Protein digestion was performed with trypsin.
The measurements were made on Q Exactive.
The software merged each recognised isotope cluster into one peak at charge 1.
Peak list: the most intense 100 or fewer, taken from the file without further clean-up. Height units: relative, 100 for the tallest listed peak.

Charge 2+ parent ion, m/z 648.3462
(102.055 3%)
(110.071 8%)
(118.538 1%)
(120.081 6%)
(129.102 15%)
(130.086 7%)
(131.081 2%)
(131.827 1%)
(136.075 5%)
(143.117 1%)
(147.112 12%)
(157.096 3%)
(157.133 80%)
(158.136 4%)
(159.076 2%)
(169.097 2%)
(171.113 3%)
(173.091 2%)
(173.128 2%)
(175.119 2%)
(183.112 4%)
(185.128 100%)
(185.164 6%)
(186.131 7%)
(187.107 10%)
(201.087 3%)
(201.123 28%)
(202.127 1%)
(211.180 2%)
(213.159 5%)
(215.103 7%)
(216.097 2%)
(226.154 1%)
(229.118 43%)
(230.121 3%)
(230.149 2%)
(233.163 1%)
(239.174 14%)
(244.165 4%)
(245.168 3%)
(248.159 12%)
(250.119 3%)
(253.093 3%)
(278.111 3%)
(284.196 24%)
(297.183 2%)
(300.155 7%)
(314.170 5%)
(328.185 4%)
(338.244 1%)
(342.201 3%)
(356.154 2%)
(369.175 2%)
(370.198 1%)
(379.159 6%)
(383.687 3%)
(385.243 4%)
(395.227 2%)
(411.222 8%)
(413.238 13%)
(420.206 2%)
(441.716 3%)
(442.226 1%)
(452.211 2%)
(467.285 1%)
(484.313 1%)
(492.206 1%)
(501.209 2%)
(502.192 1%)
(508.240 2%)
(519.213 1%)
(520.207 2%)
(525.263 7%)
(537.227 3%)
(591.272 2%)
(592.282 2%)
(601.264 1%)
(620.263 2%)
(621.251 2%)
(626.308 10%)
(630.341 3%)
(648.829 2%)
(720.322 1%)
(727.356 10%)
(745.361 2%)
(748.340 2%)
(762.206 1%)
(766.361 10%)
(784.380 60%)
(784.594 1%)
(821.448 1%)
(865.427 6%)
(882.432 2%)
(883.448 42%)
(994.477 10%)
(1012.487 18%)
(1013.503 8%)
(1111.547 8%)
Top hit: ALVEVGTTNYTK
Assignment confidence: very strong
Next best: none in contention
PTMs: none; Theoretical neutral mass: 1294.6769 Da; Precursor mass error: +0.7 ppm; Share of listed intensity explained: 78%; Cleavages seen: 10 of 11; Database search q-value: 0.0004
Peak labels:
m/z 102.055: immonium E
m/z 129.102: y1-H2O
m/z 130.086: y1-NH3
m/z 131.081: int(GT-CO)
m/z 136.075: immonium Y
m/z 147.112: y1
m/z 157.096: int(VG)
m/z 157.133: a2
m/z 158.136: a2 iso1
m/z 159.076: int(GT)
m/z 185.128: b2
m/z 185.164: int(LV-CO)
m/z 186.131: b2 iso1
m/z 201.123: int(VE-CO)
m/z 202.127: int(VE-CO) iso1
m/z 213.159: int(LV)
m/z 216.097: int(TN)
m/z 229.118: int(VE)
m/z 230.121: int(VE) iso1
m/z 230.149: y2-H2O
m/z 248.159: y2
m/z 250.119: int(NY-CO)
m/z 278.111: int(NY)
m/z 284.196: b3
m/z 328.185: int(VEV)
m/z 342.201: int(LVE)
m/z 379.159: int(TNY)
m/z 383.687: y7-H2O 2+
m/z 385.243: a4
m/z 395.227: b4-H2O
m/z 411.222: y3
m/z 413.238: b4
m/z 442.226: y8 2+
m/z 508.240: y4-NH3
m/z 525.263: y4
m/z 626.308: y5
m/z 727.356: y6
m/z 766.361: y7-H2O
m/z 784.380: y7
m/z 883.448: y8
m/z 994.477: y9-H2O
m/z 1012.487: y9
m/z 1111.547: y10